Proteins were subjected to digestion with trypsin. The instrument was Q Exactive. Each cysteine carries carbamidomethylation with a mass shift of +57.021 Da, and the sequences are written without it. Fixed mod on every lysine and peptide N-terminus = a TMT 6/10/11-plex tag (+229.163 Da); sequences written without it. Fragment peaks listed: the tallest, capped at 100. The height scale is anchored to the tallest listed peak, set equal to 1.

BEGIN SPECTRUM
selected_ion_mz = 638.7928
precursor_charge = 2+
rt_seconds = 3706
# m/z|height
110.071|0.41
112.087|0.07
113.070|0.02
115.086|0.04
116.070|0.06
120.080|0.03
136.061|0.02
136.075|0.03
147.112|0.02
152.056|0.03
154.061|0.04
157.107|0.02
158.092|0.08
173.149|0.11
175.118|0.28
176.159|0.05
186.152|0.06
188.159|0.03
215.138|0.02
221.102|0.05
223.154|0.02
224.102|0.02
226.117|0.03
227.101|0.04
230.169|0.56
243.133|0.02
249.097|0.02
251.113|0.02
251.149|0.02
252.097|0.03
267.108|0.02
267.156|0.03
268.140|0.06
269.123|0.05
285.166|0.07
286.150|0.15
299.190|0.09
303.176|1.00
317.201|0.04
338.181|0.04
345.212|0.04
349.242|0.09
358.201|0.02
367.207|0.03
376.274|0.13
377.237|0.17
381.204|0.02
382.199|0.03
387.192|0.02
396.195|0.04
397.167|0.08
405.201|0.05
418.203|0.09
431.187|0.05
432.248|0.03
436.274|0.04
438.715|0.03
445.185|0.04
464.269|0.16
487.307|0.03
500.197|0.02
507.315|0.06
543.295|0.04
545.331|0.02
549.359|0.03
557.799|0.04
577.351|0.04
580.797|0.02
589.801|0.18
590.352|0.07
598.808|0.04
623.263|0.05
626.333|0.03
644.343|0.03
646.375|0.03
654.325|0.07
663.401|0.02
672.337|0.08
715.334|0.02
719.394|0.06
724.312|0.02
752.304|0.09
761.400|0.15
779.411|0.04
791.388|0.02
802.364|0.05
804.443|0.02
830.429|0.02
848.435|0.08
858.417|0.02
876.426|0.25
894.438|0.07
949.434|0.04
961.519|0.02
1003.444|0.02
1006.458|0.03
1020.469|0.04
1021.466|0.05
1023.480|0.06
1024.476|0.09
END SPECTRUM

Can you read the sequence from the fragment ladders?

The precursor ion at m/z 638.7928 carries charge 2+, so its neutral mass is 1275.571 Da.

y series, C-terminal residue first, counted from water plus a proton (19.018):
y1 175.118: +156.100 = R
y2 303.176: +128.058 = Q
y3 418.203: +115.027 = D
The last y ion falls 858.38 short of MH+, which corresponds to residues not identified by this step

b series (read from the N-terminus; start 1.007, a proton):
b1 377.237: +376.230 = F with the terminal +229.16
b2 464.269: +87.032 = S
b3 577.351: +113.082 = L/I

Between the cleavages of b 577.351 and y 418.203, by the precursor mass: 282.03 = residues not identified by this step

Sequence with mass gaps: FSL(282.03 Da)DQR. Mass does not tell L from I, so L stands for either.

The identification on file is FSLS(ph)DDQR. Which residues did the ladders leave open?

S(ph)D accounts for the 282.03 gap (calc. 282.025).
Its calculated mass is 1275.570 Da, and the precursor gives 1275.571.

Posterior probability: 99%
Annotation:
112.087  immonium R-NH3
120.080  immonium F
157.107  y1-H2O
158.092  y1-NH3
175.118  y1
230.169  tag ion
285.166  y2-H2O
286.150  y2-NH3
303.176  y2
349.242  a1
377.237  b1
418.203  y3
436.274  a2
464.269  b2
549.359  a3
577.351  b3
589.801  p-H3PO4 2+
646.375  b4-H3PO4
715.334  y6-H3PO4
761.400  b5-H3PO4
802.364  y7-H3PO4
876.426  b6-H3PO4